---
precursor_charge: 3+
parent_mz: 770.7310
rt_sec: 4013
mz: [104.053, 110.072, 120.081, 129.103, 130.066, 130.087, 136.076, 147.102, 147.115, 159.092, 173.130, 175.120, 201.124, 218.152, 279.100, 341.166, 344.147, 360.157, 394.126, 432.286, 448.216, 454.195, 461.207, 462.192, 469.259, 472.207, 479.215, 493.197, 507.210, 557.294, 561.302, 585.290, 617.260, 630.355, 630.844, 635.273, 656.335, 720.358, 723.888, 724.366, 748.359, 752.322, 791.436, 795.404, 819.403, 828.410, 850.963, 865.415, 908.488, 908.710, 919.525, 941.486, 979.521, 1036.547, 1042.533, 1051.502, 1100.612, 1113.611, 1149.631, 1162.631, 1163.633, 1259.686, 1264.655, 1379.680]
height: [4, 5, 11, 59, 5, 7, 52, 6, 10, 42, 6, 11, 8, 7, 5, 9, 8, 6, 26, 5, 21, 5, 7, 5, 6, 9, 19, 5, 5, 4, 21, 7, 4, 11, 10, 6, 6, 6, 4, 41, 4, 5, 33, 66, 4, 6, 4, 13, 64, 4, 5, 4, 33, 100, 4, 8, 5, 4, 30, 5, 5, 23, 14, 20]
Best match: KMYEEALWPGWKPFDITAK
Match confidence: secure
Chemical formula: C111H160N24O28S
Monoisotopic mass: 2309.1555 Da
Cleavages seen: 9 of 18
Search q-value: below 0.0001
Stretches of unproven order: K1-A6, G10-W11, P13-D15, I16-T17
Ions assigned:
| m/z | ion |
|---|---|
| 104.053 | imm(M) |
| 120.081 | imm(F) |
| 129.103 | y1-18 |
| 130.087 | y1-17 |
| 136.076 | imm(Y) |
| 147.115 | y1 |
| 159.092 | imm(W) |
| 201.124 | y2-17 |
| 218.152 | y2 |
| 341.166 | int(WPG) |
| 360.157 | int(PFD) |
| 432.286 | y4 |
| 469.259 | int(PGWK) |
| 493.197 | int(YEEA) |
| 630.355 | y11(2+) |
| 752.322 | b6 |
| 791.436 | y7 |
| 865.415 | b7 |
| 919.525 | y8 |
| 1051.502 | b8 |
| 1162.631 | y10 |
| 1163.633 | y10 M+1 |
| 1259.686 | y11 |
Looks chimeric with: YNDLGALAYLGSER/2 at m/z 771.39, with y1 175.120, y4 448.216, y5 561.302, y6 724.366, y7 795.404, y8 908.488, y10 1036.547, y11 1149.631, y12 1264.655

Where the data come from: Sample organism: Saccharomyces cerevisiae. Sample details: material: mitochondria; genotype: wild type; method: Orbitrap Exploris 480, DDA positive mode. Proteins were digested with trypsin. Fragmentation mode: HCD.